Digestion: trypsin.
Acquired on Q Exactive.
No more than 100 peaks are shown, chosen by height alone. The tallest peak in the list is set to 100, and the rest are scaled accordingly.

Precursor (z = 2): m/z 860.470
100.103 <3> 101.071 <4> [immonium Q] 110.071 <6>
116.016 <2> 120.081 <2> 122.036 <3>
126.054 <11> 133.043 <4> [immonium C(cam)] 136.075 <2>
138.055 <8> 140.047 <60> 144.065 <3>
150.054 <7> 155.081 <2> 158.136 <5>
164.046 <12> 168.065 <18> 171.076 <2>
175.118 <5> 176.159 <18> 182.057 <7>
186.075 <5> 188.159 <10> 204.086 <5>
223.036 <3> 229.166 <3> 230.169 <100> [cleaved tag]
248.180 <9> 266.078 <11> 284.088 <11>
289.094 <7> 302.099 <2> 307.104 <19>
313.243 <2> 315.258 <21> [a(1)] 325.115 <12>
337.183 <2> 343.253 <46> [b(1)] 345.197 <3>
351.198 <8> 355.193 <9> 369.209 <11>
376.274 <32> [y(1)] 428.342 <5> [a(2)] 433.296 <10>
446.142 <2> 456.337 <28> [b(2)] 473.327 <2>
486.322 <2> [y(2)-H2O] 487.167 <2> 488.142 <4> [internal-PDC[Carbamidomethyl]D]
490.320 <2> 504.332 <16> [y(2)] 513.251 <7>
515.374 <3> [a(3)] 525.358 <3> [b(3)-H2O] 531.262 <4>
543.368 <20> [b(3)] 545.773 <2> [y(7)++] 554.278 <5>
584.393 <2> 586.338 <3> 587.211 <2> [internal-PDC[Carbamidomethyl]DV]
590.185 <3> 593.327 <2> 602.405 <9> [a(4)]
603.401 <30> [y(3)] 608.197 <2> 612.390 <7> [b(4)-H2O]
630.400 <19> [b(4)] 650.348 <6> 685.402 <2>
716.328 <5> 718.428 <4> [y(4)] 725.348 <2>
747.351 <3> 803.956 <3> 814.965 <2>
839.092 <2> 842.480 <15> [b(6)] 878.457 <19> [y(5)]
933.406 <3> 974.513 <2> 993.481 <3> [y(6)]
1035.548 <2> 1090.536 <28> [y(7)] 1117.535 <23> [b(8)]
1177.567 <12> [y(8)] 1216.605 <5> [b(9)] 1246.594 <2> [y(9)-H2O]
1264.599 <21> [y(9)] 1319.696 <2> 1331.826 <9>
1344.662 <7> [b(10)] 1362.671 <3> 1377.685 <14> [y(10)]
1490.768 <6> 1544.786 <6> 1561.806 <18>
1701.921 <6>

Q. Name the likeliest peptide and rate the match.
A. [TMT6plex]-LLSSPDC[Carbamidomethyl]DVQK[TMT6plex] (99%)